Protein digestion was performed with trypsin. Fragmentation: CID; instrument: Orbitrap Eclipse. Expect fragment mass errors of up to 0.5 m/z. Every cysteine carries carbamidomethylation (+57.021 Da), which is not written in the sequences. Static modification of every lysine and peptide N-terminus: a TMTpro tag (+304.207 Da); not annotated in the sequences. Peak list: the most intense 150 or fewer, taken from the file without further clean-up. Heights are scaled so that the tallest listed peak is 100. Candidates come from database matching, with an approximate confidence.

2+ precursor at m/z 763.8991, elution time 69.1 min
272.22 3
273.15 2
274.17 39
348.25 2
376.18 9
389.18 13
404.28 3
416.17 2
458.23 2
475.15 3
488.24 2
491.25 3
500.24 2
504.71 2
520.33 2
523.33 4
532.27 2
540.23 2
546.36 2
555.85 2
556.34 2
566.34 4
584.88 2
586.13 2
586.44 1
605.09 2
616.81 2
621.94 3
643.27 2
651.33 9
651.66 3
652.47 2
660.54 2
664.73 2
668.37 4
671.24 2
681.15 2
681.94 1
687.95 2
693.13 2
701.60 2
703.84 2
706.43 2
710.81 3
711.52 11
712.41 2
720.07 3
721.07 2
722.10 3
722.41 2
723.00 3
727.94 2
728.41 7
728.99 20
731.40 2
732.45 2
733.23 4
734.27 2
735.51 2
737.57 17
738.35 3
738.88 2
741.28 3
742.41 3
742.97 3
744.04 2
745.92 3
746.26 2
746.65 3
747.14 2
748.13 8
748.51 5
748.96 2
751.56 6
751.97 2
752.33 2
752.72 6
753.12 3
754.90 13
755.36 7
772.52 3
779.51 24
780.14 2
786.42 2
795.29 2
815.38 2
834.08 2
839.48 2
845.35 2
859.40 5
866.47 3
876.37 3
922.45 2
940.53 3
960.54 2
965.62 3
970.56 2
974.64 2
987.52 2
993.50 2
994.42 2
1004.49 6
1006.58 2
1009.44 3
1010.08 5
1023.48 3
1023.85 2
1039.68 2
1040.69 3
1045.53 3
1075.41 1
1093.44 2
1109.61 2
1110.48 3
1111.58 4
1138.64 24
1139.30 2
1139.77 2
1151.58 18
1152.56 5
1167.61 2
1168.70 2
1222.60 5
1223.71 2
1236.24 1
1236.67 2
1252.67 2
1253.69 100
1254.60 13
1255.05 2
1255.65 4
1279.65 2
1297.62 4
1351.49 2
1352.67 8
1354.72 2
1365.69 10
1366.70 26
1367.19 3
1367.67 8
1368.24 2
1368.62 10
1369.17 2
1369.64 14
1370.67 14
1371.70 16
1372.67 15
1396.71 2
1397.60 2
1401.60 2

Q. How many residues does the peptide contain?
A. 10 residues long.

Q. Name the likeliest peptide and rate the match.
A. AFQQPFDDVR
P(correct): 0.99

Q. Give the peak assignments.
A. 274.17 y2, 348.25 a1, 376.18 b1, 389.18 y3, 523.33 b2, 651.33 y5 or b3, 731.40 y6-NH3, 754.90 precursor-H2O^2, 779.51 b4, 1004.49 y8, 1023.48 b6, 1138.64 b7, 1151.58 y9, 1152.56 y9 M+1, 1236.67 b8-NH3, 1253.69 b8, 1254.60 b8 M+1, 1352.67 b9

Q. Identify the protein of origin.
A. Uracil-DNA glycosylase (ung, A0A291Q3C2), residues 52 to 61.

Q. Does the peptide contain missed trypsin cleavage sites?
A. Missed sites: 0.

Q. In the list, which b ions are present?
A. b1, b2, b4, b6, b7, b8 and b9.

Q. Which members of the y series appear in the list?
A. y2, y3, y8 and y9.